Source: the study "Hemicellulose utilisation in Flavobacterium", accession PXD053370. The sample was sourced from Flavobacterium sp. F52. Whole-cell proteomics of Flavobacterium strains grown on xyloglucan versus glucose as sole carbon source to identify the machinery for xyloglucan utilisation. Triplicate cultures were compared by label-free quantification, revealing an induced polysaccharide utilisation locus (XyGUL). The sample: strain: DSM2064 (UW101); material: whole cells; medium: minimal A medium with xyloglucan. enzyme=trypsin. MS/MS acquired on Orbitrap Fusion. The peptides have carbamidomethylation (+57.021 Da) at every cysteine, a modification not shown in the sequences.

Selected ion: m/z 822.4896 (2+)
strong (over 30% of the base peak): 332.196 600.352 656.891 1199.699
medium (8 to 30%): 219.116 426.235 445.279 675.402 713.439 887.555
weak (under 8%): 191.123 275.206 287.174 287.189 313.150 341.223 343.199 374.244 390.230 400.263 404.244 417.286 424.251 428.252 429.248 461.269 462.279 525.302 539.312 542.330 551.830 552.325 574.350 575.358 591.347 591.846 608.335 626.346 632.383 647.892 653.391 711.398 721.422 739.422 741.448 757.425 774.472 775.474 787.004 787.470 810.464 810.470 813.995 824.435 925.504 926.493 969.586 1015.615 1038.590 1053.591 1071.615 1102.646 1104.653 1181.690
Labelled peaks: {"219.116": "b2", "275.206": "y2", "313.150": "PSQ internal", "332.196": "b3", "374.244": "FLL internal", "390.230": "y3", "417.286": "a4", "426.235": "LPSQ internal", "428.252": "SQLV internal", "445.279": "b4", "461.269": "y4", "525.302": "PSQLV internal", "542.330": "b5", "551.830": "y10^2", "574.350": "y5", "591.347": "y11-18^2", "591.846": "y11-17^2", "600.352": "y11^2", "626.346": "PSQLVT internal", "647.892": "y12-18^2", "656.891": "y12^2", "675.402": "y6", "713.439": "y13^2", "739.422": "b7-18", "757.425": "b7", "774.472": "y7", "887.555": "y8", "969.586": "b9", "1015.615": "y9", "1053.591": "b10-17", "1102.646": "y10", "1181.690": "y11-18", "1199.699": "y11"}
Interpretation: AFLLPSQLVTIADKK (prob. 0.99)
Modified residues: none
Molecular formula: C77H130N18O21
Calculated monoisotopic mass: 1642.9658 Da
Intensity explained: 87%
Neutral mass: 1642.965 Da
Order not fixed by the main ion series: A1-F2